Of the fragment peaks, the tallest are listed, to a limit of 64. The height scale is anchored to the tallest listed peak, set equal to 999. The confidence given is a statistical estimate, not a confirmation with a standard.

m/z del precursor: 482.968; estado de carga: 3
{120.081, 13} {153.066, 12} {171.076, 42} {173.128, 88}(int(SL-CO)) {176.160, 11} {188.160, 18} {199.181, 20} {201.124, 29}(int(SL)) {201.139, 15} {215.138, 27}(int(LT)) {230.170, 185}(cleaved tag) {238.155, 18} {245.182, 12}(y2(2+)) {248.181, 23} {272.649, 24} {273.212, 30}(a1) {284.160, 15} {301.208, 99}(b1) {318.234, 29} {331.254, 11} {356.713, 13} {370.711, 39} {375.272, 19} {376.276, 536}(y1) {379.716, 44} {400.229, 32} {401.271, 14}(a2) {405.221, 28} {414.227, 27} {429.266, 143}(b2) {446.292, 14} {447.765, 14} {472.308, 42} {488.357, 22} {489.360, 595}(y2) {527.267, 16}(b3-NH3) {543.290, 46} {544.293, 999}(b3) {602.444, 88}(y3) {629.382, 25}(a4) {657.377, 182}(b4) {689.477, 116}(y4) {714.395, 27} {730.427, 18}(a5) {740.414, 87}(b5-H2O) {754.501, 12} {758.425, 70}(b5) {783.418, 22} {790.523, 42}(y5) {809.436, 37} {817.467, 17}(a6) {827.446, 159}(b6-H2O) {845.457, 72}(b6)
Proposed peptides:
1) [TMT6plex]-AQDLTSLLK[TMT6plex] (very strong, 99%)
Elemental formula: C59[13C]8H117N13[15N]2O19 | Theoretical neutral mass: 1445.8859 Da | Matched intensity: 84% | Cleavages seen: 8 of 8 | From protein: Nesprin-2 (SYNE2, Q8WXH0) | Organism: Homo sapiens | Neutral mass: 1445.882 Da

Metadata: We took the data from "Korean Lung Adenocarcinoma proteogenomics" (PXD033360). Species: Homo sapiens. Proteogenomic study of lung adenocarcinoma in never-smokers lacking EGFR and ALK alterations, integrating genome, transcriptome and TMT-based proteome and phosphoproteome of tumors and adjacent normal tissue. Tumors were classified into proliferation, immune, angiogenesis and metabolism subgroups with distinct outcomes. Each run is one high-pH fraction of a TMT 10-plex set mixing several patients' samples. Conditions of this sample: material: lung tissue; clinical group: never-smoker lung adenocarcinoma without EGFR or ALK alteration; extract: tryptic peptides, high-pH reversed-phase fraction, global proteome; fraction: 14. Proteolysis: trypsin. Run on Q Exactive, fragmented with HCD.